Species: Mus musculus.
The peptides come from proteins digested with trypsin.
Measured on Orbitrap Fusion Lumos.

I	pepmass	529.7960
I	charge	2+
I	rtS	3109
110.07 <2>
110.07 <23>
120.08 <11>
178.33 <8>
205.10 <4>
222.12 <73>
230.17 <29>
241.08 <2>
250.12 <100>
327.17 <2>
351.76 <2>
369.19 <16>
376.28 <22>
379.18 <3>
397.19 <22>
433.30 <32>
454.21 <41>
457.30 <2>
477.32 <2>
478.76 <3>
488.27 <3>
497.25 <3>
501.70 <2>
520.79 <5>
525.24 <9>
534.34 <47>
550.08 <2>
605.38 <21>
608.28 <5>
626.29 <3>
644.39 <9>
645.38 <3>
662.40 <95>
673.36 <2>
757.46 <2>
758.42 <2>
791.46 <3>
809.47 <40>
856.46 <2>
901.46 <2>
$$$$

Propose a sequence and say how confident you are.
(ac)-WPAGAGTK(tmt) 99%

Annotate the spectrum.
| m/z | ion |
|---|---|
| 230.17 | whole tag |
| 369.19 | a3 |
| 376.28 | y1 |
| 379.18 | b3-H2O |
| 397.19 | b3 |
| 454.21 | b4 |
| 477.32 | y2 |
| 497.25 | a5 |
| 520.79 | precursor-H2O++ |
| 525.24 | b5 |
| 534.34 | y3 |
| 605.38 | y4 |
| 644.39 | y5-H2O |
| 645.38 | y5-NH3 |
| 662.40 | y5 |

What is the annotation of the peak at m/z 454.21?
The peak at m/z 454.21 is assigned to b4, which represents the first 4 residues (WPAG), charge 1+.